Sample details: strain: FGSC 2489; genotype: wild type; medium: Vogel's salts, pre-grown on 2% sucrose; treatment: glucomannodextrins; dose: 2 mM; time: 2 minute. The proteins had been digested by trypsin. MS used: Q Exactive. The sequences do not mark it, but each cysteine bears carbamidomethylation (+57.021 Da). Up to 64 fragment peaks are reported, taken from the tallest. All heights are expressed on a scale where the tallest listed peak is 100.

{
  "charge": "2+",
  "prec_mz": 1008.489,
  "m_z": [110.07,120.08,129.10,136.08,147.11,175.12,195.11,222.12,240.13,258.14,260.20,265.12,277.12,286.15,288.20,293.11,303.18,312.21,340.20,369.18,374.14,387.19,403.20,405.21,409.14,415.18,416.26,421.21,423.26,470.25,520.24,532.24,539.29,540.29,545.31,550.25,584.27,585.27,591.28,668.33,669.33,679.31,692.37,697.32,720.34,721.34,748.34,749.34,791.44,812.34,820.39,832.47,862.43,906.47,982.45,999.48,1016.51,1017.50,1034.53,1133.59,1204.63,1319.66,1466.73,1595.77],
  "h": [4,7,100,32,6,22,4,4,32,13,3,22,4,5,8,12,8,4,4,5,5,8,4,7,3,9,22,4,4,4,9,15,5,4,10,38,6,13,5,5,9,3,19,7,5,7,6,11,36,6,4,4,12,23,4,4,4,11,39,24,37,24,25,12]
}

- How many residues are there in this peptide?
  The peptide is 16 residues long.

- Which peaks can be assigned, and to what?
  * 120.08 = immonium F
* 136.08 = immonium Y
* 175.12 = y1
* 240.13 = int EK-18
* 258.14 = int EK
* 265.12 = a2
* 277.12 = int EF
* 286.15 = y2-17
* 293.11 = b2
* 303.18 = y2
* 403.20 = b3-18
* 405.21 = int KEF
* 416.26 = y3
* 421.21 = b3
* 520.24 = int KEFD
* 532.24 = b4-18
* 545.31 = y4
* 550.25 = b4
* 679.31 = b5-18
* 692.37 = y5
* 697.32 = b5
* 791.44 = y6
* 812.34 = b6
* 862.43 = y14^2
* 906.47 = y7
* 982.45 = b8
* 999.48 = precursor-18^2
* 1016.51 = y8-18
* 1017.50 = y8-17
* 1034.53 = y8
* 1133.59 = y9
* 1204.63 = y10
* 1319.66 = y11
* 1466.73 = y12
* 1595.77 = y13

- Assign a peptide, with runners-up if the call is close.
  YEKEFDAVQDVFELQR, probability 0.99